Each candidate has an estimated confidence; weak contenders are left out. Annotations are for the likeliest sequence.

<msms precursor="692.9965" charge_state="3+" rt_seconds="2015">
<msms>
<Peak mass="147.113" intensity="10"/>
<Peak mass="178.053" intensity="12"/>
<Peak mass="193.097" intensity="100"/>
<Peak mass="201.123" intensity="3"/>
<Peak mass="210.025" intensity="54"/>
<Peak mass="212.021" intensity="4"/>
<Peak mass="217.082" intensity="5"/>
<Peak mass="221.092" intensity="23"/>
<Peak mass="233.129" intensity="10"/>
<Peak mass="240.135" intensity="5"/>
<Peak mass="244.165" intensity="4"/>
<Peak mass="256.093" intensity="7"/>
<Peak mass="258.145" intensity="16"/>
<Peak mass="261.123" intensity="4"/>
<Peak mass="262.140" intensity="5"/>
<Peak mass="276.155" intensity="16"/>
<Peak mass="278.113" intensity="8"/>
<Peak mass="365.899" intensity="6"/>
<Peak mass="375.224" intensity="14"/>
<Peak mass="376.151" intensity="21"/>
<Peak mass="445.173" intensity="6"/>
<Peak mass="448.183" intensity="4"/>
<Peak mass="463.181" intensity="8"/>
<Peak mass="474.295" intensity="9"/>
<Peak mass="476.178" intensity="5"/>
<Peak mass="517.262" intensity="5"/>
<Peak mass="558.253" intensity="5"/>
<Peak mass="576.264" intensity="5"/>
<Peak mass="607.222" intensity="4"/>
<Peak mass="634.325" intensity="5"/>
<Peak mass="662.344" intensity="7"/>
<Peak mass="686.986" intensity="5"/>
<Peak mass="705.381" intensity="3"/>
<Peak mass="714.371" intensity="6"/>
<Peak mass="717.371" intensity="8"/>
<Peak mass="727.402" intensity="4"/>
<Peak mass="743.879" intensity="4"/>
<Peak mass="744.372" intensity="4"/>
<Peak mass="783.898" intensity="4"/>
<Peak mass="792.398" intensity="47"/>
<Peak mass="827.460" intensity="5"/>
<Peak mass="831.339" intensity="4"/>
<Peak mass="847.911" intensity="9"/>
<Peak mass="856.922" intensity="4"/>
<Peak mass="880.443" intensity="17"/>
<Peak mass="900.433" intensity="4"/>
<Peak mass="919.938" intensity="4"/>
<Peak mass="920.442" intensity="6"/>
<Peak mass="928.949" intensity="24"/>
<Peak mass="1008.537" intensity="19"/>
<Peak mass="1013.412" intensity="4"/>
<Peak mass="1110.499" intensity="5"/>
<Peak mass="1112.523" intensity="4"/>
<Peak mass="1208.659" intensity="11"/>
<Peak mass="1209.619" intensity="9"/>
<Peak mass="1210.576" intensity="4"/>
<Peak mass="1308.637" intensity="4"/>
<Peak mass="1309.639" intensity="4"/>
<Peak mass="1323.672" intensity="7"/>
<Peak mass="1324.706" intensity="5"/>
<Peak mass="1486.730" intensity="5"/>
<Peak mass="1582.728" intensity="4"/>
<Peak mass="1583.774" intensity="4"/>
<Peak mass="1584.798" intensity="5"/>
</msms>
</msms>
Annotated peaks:
147.113 y1
193.097 a2
201.123 internal SI
217.082 internal SE
221.092 b2
233.129 internal PY-CO
258.145 y2-H2O
261.123 internal PY
276.155 y2
278.113 b3
375.224 y3
376.151 internal PYD
463.181 internal PYDS
474.295 y4
476.178 b5-H2O
576.264 internal PYDSI
662.344 y11++
686.986 precursor-H2O+++
717.371 y6
743.879 y12++
783.898 y13-NH3++
792.398 y13++
847.911 y14-H2O++
856.922 y14++
880.443 y7
900.433 y15++
919.938 y16-H2O++
920.442 y16-NH3++
928.949 y16++
1008.537 y8
1208.659 y10
1323.672 y11
1486.730 y12
1583.774 y13
Match: GYGSEPYDSIKYNEVVEK - very high, 99%
Elemental formula: C93H137N21O33 | Share of listed intensity explained: 69% | Backbone bonds with an ion: 14 of 17

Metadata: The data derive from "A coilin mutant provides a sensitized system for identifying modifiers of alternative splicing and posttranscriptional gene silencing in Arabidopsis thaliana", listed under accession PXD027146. Sample origin: Arabidopsis thaliana. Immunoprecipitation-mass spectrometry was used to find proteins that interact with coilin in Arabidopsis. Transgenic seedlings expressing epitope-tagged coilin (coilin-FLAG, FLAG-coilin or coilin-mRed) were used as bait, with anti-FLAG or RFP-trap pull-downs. Sample details: strain: Col-0; material: seedlings; time: 2 weeks old. Enzymatic digestion was performed using trypsin. The instrument was Q Exactive, and the fragmentation method was HCD.